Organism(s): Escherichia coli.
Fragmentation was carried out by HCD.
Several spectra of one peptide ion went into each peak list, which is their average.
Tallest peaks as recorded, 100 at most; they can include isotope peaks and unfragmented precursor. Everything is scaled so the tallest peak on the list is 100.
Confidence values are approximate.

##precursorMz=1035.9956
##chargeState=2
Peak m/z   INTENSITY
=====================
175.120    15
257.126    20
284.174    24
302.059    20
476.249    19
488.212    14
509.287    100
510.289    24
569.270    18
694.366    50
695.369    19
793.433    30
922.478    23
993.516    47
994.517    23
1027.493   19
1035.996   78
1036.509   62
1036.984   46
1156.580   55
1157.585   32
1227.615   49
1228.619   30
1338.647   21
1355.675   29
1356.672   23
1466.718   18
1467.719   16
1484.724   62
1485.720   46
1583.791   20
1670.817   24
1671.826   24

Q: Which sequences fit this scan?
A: GSQQSVEQAYAEVGQPQHK, 0.99

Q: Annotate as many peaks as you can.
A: 284.174 -> y(2); 509.287 -> y(4); 694.366 -> y(6); 793.433 -> y(7); 922.478 -> y(8); 993.516 -> y(9); 1156.580 -> y(10); 1227.615 -> y(11); 1355.675 -> y(12); 1484.724 -> y(13); 1583.791 -> y(14); 1670.817 -> y(15); 488.212 -> b(5); 1338.647 -> y(12)-NH3; 1466.718 -> y(13)-H2O; 569.270 -> b(6)-H2O; 1027.493 -> precursor-NH3++; 1035.996 -> precursor++; 257.126 -> internal-QQ; 510.289 -> y(4) M+1; 695.369 -> y(6) M+1; 994.517 -> y(9) M+1; 1036.509 -> precursor++ M+1; 1157.585 -> y(10) M+1; 1228.619 -> y(11) M+1; 1356.672 -> y(12) M+1; 1467.719 -> y(13)-H2O M+1; 1485.720 -> y(13) M+1; 1671.826 -> y(15) M+1

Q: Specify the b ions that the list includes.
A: b5.

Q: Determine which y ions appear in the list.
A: y2, y4, y6, y7, y8, y9, y10, y11, y12, y13, y14 and y15.